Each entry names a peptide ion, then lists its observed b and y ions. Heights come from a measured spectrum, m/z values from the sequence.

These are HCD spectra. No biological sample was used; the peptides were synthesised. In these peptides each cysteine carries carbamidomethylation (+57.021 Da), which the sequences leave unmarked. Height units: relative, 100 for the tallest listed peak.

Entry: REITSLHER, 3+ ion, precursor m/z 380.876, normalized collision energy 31
175.119 <45> [y1]
221.114 <66> [y3++]
250.645 <2> [b4++]
277.656 <10> [y4++]
286.151 <32> [b2]
304.162 <47> [y2]
321.172 <4> [y5++]
371.696 <2> [y6++]
399.235 <28> [b3]
419.233 <1> [b7++]
441.220 <100> [y3]
483.754 <1> [b8++]
500.283 <17> [b4]
554.305 <22> [y4]
587.315 <55> [b5]
641.337 <26> [y5]
700.399 <17> [b6]
742.384 <6> [y6]
855.468 <1> [y7]

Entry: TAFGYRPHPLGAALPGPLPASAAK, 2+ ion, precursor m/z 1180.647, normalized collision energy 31
147.113 <6> [y1]
218.150 <9> [y2]
289.187 <8> [y3]
376.219 <16> [y4]
544.309 <100> [y6]
634.830 <7> [b12++]
670.349 <32> [b13++]
696.346 <18> [b6]
726.891 <26> [b14++]
754.446 <16> [y8]
803.928 <15> [b16++]
811.467 <9> [y9]
908.520 <85> [y10]
908.996 <20> [b18++]
930.458 <25> [b8]
1021.604 <13> [y11]
1072.076 <9> [b22++]
1107.595 <11> [b23++]
1140.595 <6> [b10]
1339.691 <11> [b13]
1430.837 <16> [y16]
1452.775 <96> [b14]
1606.849 <14> [b16]
1664.948 <6> [y18]
1816.986 <29> [b18]

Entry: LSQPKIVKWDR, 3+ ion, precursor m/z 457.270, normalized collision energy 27
175.119 <10> [y1]
201.123 <11> [b2]
238.616 <1> [y3++]
277.668 <1> [b5++]
290.146 <2> [y2]
302.664 <3> [y4++]
329.182 <1> [b3]
334.211 <1> [b6++]
352.198 <2> [y5++]
408.740 <2> [y6++]
426.235 <1> [b4]
447.792 <1> [b8++]
472.787 <6> [y7++]
476.225 <21> [y3]
521.314 <100> [y8++]
540.832 <1> [b9++]
554.330 <3> [b5]
585.343 <10> [y9++]
598.345 <1> [b10++]
604.320 <12> [y4]
628.859 <99> [y10++]
667.414 <4> [b6]
703.389 <10> [y5]
766.482 <2> [b7]
816.473 <9> [y6]
944.568 <2> [y7]
1041.620 <7> [y8]